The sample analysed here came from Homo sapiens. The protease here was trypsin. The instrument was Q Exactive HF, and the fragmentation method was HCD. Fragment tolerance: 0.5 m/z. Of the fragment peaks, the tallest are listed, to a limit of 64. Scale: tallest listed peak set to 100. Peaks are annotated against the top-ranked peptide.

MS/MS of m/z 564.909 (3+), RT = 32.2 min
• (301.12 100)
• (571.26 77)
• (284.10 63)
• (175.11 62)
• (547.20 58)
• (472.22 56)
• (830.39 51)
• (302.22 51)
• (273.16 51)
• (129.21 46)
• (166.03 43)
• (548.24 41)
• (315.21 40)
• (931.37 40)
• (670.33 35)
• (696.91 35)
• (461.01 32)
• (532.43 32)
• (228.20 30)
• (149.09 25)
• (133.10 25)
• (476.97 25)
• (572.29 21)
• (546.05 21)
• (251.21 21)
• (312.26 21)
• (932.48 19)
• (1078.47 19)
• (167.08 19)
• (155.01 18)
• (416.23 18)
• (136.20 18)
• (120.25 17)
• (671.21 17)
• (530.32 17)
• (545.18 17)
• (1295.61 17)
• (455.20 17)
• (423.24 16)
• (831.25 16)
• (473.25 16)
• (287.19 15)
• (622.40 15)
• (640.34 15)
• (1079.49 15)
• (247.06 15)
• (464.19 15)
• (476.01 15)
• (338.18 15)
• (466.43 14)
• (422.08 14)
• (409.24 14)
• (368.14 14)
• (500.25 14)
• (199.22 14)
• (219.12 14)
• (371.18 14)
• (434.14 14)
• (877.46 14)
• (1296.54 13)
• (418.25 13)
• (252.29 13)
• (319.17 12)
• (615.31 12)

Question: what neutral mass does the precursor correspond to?
Mass (neutral) 1691.705 Da, computed as (m/z − 1.00728) × 3.

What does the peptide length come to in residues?
A total of 13 residues.

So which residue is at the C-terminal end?
Arginine, R.

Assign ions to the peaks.
y1 = 175.11, y2 = 312.26, y3 = 472.22, y4 = 571.26, y5 = 670.33, y6 = 830.39, y7 = 931.37, y7++ = 466.43, y8 = 1078.47, y10 = 1295.61, y11++ = 696.91, b2 = 301.12, b4 = 455.20, b4++ = 228.20, b5 = 615.31, b7-H2O++ = 423.24, a2 = 273.16, y3 M+1 = 473.25, y4 M+1 = 572.29, y5 M+1 = 671.21, y6 M+1 = 831.25, y7 M+1 = 932.48, y8 M+1 = 1079.49, y10 M+1 = 1296.54

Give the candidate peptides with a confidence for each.
YHPGC(cam)FTC(cam)VVC(cam)HR
Match confidence: 99%
Lower-ranked matches: none